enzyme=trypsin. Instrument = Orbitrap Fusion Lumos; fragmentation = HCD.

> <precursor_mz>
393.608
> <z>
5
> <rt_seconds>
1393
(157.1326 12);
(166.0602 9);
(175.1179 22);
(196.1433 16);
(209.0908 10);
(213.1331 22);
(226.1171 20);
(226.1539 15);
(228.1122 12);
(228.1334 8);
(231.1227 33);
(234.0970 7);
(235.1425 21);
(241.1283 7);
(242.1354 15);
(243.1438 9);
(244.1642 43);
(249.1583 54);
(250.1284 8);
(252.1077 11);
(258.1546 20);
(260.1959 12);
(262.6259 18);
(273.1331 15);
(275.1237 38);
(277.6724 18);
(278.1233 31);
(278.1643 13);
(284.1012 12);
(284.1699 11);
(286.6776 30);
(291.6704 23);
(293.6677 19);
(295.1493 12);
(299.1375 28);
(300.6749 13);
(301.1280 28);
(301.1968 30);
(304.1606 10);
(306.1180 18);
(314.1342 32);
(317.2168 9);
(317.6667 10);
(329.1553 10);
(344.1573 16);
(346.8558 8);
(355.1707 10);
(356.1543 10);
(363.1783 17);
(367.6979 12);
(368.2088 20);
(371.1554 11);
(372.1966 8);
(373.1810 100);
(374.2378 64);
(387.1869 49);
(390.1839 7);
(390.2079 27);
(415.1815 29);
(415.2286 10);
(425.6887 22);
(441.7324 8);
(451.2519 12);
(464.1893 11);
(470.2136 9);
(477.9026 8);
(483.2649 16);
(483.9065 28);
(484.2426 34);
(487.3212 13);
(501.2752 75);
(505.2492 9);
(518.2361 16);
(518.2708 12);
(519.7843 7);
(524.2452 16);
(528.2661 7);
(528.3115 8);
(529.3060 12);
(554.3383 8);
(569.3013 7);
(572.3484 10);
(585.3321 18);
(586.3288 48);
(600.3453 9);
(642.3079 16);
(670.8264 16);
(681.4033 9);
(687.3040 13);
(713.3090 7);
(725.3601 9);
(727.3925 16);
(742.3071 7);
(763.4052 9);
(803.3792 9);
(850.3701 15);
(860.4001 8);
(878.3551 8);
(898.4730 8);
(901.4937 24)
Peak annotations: 260.1959 [y2], 317.2168 [y3], 374.2378 [y4], 487.3212 [y5], 244.1642 [y5^2], 681.4033 [y7], 901.4937 [y9], 451.2519 [y9^2], 519.7843 [y10^2], 346.8558 [y10^3], 258.1546 [b2], 373.1810 [b3], 501.2752 [b4], 600.3453 [b5], 300.6749 [b5^2], 763.4052 [b6], 642.3079 [b10^2], 670.8264 [b11^2], 241.1283 [b2-NH3], 355.1707 [b3-H2O], 356.1543 [b3-NH3], 483.2649 [b4-H2O], 242.1354 [b4-H2O^2], 291.6704 [b5-H2O^2], 572.3484 [a5], 390.2079 [parent-NH3^5], 228.1334 [internal IGG], 278.1233 [internal HT[Dehydrated]G], 415.1815 [internal HHT[Dehydrated]G], 464.1893 [internal YYH]
Match: RTDKVYYHHT[Dehydrated]GHIGGIK
Est. probability: 0.85
Mods: dehydration on T10 | Chemical formula: C89H134N28O23 | Calculated mass: 1963.0177 Da | Backbone bonds with an ion: 13 of 16 | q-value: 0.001